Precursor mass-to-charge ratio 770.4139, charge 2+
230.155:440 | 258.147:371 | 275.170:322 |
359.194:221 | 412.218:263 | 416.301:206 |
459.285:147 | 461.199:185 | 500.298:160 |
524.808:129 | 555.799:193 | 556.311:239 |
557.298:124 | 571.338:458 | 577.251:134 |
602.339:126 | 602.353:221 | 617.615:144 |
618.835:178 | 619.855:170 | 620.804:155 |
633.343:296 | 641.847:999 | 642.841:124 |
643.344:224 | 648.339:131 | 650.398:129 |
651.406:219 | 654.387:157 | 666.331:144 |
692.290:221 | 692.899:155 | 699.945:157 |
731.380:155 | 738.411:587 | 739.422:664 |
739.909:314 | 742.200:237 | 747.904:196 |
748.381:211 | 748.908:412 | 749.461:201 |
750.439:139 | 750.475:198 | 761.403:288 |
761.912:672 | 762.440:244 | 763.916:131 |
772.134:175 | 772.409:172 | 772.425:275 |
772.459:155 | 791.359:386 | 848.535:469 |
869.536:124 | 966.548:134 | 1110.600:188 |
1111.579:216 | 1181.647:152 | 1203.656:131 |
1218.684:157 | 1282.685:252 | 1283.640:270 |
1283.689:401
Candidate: [Carbamidomethyl]-TVTAM[Oxidation]DVVYALKR
Confidence: leaning, 65%
Peaks accounted for:
230.155:440 "?" | 258.147:371 "b(2)+" | 275.170:322 "?" |
359.194:221 "b(3)+" | 412.218:263 "b(4)-H2O+" | 416.301:206 "y(3)+" |
459.285:147 "?" | 461.199:185 "?" | 500.298:160 "?" |
524.808:129 "?" | 555.799:193 "y(9)++" | 556.311:239 "?" |
557.298:124 "?" | 571.338:458 "?" | 577.251:134 "?" |
602.339:126 "?" | 602.353:221 "?" | 617.615:144 "?" |
618.835:178 "?" | 619.855:170 "?" | 620.804:155 "?" |
633.343:296 "y(11)-NH3++" | 641.847:999 "y(11)++" | 642.841:124 "?" |
643.344:224 "?" | 648.339:131 "?" | 650.398:129 "y(5)+" |
651.406:219 "?" | 654.387:157 "?" | 666.331:144 "?" |
692.290:221 "b(6)+" | 692.899:155 "?" | 699.945:157 "?" |
731.380:155 "?" | 738.411:587 "precursor-CH4SO++" | 739.422:664 "?" |
739.909:314 "?" | 742.200:237 "?" | 747.904:196 "?" |
748.381:211 "?" | 748.908:412 "?" | 749.461:201 "y(6)+" |
750.439:139 "?" | 750.475:198 "?" | 761.403:288 "precursor-H2O++" |
761.912:672 "precursor-NH3++" | 762.440:244 "?" | 763.916:131 "?" |
772.134:175 "?" | 772.409:172 "?" | 772.425:275 "?" |
772.459:155 "?" | 791.359:386 "b(7)+" | 848.535:469 "y(7)+" |
869.536:124 "?" | 966.548:134 "?" | 1110.600:188 "y(9)+" |
1111.579:216 "?" | 1181.647:152 "y(10)+" | 1203.656:131 "?" |
1218.684:157 "y(11)-CH4SO+" | 1282.685:252 "y(11)+" | 1283.640:270 "?" |
1283.689:401 "?"

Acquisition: Species sampled: Bos taurus. Sample conditions: material: feces; setting: rewilded free-ranging herd, forest and coastal foraging; extract: microbial cell protein, in-gel tryptic digest. Digested with trypsin. Spectra were acquired on timsTOF Pro.